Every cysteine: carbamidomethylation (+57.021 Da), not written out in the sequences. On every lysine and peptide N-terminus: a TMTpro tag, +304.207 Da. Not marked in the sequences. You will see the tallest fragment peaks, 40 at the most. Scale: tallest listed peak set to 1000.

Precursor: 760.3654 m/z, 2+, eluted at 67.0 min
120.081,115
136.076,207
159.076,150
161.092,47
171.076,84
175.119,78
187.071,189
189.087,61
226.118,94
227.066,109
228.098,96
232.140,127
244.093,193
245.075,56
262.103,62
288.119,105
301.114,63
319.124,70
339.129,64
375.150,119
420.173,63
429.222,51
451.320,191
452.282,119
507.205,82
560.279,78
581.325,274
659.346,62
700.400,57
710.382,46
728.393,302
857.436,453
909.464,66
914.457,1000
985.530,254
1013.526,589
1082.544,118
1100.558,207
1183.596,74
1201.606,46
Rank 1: FEFEGVSTGEN 0.99
Mods: only the fixed ones | Precursor error: -0.0 ppm | Share of listed intensity explained: 80% | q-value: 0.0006 | Precursor neutral mass: 1518.716 Da | Peptide ends: one end was not made by the enzyme
Ions assigned: [(262.103, "y2"), (319.124, "y3"), (420.173, "y4"), (507.205, "y5"), (452.282, "b1"), (581.325, "b2"), (728.393, "b3"), (857.436, "b4"), (914.457, "b5"), (1013.526, "b6"), (1100.558, "b7"), (1201.606, "b8"), (244.093, "y2-H2O"), (245.075, "y2-NH3"), (301.114, "y3-H2O"), (710.382, "b3-H2O"), (1082.544, "b7-H2O"), (1183.596, "b8-H2O"), (700.400, "a3"), (985.530, "a6"), (159.076, "int TG"), (161.092, "int ST-CO"), (171.076, "int ST-H2O"), (187.071, "int EG"), (189.087, "int ST"), (288.119, "int TGE"), (375.150, "int STGE"), (120.081, "F immonium")]

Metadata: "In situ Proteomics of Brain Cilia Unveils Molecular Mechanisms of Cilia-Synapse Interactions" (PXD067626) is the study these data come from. Sample species: Mus musculus. Conditions of this sample: extract: streptavidin-enriched biotinylated proteins; fraction: fraction 3. Proteolysis: trypsin. Ions fragmented via HCD.